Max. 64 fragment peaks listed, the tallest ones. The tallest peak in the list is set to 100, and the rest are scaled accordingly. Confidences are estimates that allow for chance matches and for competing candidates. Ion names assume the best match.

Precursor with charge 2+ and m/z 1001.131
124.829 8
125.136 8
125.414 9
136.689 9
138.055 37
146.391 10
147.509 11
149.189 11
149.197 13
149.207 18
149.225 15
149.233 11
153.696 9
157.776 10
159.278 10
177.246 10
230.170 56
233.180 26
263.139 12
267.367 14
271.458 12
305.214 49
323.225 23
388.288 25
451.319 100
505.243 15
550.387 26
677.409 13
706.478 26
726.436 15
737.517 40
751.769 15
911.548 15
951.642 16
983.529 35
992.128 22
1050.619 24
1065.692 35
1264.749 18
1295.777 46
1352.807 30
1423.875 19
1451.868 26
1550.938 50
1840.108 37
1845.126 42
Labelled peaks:
whole tag: 305.21
y1: 451.32
y2: 550.39
y4: 706.48
b8++: 726.44
b1: 737.52
b3: 951.64
precursor-H2O++: 992.13
y7: 1050.62
b4: 1065.69
y9: 1264.75
b6: 1295.78
b7: 1352.81
a8: 1423.88
b8: 1451.87
b9: 1550.94
Plausible peptides:
- (+304.21)-K(+304.21)TLNTEGVVK(+304.21)	99%
Modified residues: a TMTpro tag on the N-terminus, a TMTpro tag on K1 and a TMTpro tag on K10 | Calculated monoisotopic mass: 2000.2452 Da | Matched intensity: 50% | Bonds covered: 7 of 9 | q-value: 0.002

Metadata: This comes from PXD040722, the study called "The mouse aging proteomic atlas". organism=Mus musculus. enzyme=trypsin. MS instrument: Orbitrap Fusion Lumos.